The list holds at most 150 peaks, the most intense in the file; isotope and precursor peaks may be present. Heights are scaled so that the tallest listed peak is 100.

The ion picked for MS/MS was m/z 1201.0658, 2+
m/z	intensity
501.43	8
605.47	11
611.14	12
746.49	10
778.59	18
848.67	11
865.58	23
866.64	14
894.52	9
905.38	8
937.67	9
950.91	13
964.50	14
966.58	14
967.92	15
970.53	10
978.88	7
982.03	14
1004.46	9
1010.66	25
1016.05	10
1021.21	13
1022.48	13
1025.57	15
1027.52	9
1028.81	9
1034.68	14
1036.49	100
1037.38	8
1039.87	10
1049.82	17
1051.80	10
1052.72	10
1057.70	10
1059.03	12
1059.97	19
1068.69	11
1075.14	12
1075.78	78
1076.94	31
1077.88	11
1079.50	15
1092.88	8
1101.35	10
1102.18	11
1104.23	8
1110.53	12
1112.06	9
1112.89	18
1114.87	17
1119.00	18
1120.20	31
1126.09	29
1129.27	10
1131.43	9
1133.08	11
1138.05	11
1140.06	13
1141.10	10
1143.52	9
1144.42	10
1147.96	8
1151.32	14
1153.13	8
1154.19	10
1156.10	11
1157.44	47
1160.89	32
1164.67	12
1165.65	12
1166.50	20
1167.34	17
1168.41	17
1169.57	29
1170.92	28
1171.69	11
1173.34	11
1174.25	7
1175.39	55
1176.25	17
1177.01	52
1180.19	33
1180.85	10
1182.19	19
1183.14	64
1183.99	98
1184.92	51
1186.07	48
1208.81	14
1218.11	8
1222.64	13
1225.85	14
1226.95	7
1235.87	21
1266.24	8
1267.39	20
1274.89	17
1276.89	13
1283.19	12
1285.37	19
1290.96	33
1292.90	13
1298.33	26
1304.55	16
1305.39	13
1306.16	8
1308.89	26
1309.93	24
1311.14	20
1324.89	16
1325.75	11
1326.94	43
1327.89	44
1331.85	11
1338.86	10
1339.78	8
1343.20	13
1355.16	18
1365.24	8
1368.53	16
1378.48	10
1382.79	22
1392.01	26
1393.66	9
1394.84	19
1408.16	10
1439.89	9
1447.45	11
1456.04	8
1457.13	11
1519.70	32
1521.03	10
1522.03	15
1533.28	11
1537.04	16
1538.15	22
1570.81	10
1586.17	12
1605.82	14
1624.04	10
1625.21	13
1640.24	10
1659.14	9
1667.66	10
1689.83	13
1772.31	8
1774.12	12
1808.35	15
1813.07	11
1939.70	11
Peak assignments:
- 778.59: y(8)+
- 848.67: y(9)-NH3+
- 865.58: y(9)+
- 866.64: y(9)+ isotope
- 978.88: y(10)+
- 1010.66: b(11)+
- 1075.78: y(11)+
- 1076.94: y(11)+ isotope
- 1177.01: y(12)+
- 1208.81: b(13)-NH3+
- 1225.85: b(13)+
- 1226.95: b(13)+ isotope
- 1290.96: y(13)+
- 1308.89: b(14)-H2O+
- 1326.94: b(14)+
- 1327.89: b(14)+ isotope
- 1392.01: y(14)+
- 1537.04: b(16)+
- 1624.04: b(17)+
- 1774.12: y(18)+
Assignment: ETIGLGGPGNNTNTPLSGSGNNTTQ, probable
Modifications: none | Formula: C96H157N31O41 | Calculated mass: 2400.1153 Da | Mass error: +0.7 ppm | Bond coverage: 8 of 24 | From protein: Uncharacterized protein (SELMODRAFT_437824, D8QTZ3) | Position in protein: 174-198 | Organism: Selaginella moellendorffii | Order not fixed by the main ion series: E1-G7, P8-N11, G18-Q25

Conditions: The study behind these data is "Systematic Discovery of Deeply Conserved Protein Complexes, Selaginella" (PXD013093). The sample analysed here came from Selaginella moellendorffii. The sample: run type: fraction series; material: green tissue; extract: native protein extract, size exclusion chromatography; fraction: SEC fraction 20. The protease here was trypsin. Instrument for these spectra: Orbitrap Fusion Lumos. Low-resolution MS/MS; allow 0.5 m/z on fragment masses.